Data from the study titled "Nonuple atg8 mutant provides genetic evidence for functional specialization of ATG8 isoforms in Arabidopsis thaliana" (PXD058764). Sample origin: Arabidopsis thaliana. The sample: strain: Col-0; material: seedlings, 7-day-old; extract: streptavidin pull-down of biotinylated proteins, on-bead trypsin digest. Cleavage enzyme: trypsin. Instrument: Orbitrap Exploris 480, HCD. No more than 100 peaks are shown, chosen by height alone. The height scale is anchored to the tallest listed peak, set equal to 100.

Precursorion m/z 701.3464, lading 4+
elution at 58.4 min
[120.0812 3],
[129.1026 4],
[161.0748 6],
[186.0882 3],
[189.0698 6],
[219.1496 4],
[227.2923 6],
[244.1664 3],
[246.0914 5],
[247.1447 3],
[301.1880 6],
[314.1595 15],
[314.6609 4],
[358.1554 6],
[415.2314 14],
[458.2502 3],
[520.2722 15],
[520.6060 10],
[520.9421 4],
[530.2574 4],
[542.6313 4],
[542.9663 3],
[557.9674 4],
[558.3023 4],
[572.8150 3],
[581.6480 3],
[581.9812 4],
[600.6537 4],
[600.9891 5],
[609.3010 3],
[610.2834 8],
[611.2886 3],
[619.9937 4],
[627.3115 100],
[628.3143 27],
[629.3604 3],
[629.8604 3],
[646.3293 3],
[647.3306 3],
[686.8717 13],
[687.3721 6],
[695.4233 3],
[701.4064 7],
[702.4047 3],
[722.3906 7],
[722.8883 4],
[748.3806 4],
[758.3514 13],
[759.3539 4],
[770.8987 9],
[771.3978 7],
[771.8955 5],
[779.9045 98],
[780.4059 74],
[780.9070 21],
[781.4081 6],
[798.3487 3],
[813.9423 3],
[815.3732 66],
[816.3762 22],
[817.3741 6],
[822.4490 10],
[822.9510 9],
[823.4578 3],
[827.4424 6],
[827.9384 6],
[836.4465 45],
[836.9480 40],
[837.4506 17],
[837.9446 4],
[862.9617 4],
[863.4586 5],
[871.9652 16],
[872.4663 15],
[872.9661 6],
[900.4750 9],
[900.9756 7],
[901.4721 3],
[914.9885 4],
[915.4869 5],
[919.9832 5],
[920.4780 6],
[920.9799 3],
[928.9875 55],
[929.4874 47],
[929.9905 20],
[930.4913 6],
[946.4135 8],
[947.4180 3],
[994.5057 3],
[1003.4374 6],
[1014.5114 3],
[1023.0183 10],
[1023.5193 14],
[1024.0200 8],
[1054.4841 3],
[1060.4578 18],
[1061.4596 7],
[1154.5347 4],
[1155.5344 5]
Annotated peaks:
627.3115	y6
779.9045	b14(2+)
780.4059	b14(2+) M+1
815.3732	y8
928.9875	b18(2+)
929.4874	b18(2+) M+1
836.4465	b15(2+)
836.9480	b15(2+) M+1
628.3143	y6 M+1
816.3762	y8 M+1
780.9070	b14(2+) M+2
929.9905	b18(2+) M+2
1060.4578	y11
837.4506	b15(2+) M+2
871.9652	b16(2+)
314.1595	y6(2+)
872.4663	b16(2+) M+1
520.2722	b14(3+)
415.2314	y4
1023.5193	b20(2+) M+1
686.8717	b12(2+)
758.3514	y7
520.6060	b14(3+) M+1
1023.0183	b20(2+)
770.8987	b14-18(2+)
900.4750	b17(2+)
946.4135	y9
610.2834	y6-17
1024.0200	b20(2+) M+2
1061.4596	y11 M+1
900.9756	b17(2+) M+1
722.3906	b13(2+)
771.3978	b14-18(2+) M+1
827.4424	b15-18(2+)
827.9384	b15-18(2+) M+1
687.3721	b12(2+) M+1
872.9661	b16(2+) M+2
781.4081	b14(2+) M+3
301.1880	y3
1003.4374	y10
930.4913	b18(2+) M+3
817.3741	y8 M+2
189.0698	int. GM
920.4780	b18-18(2+) M+1
161.0748	int. GM-28
919.9832	b18-18(2+)
246.0914	int. GGM
863.4586	b16-17(2+)
600.9891	b17(3+) M+1
771.8955	b14-18(2+) M+2
558.3023	b15(3+) M+1
600.6537	b17(3+)
862.9617	b16-18(2+)
759.3539	y7 M+1
530.2574	y5
557.9674	b15(3+)
520.9421	b14(3+) M+2
837.9446	b15(2+) M+3
129.1026	y1-18
722.8883	b13(2+) M+1
314.6609	y6(2+) M+1
581.9812	b16(3+) M+1
609.3010	y6-18
1014.5114	b20-17(2+)
629.3604	b11(2+)
920.9799	b18-18(2+) M+2
629.8604	b11(2+) M+1
572.8150	b10(2+)
695.4233	b6
186.0882	int. AGG
994.5057	b19(2+)
244.1664	y2
581.6480	b16(3+)
901.4721	b17(2+) M+2
1054.4841	y21(2+)
947.4180	y9 M+1
798.3487	y8-17
458.2502	b12(3+)
611.2886	y6-17 M+1
Putative peptide: KIERPAPHSQLDADLAGGMGMPDNGPK
Certainty: very high
Also possible: nothing close
Mods: none
Monoisotopic mass: 2801.3589 Da
Error: -0.9 ppm
Source protein: Expressed protein (At2g36930, Q9SJL4)
Position in protein: 168-194
Species: Arabidopsis thaliana
Precursor neutral mass: 2801.356 Da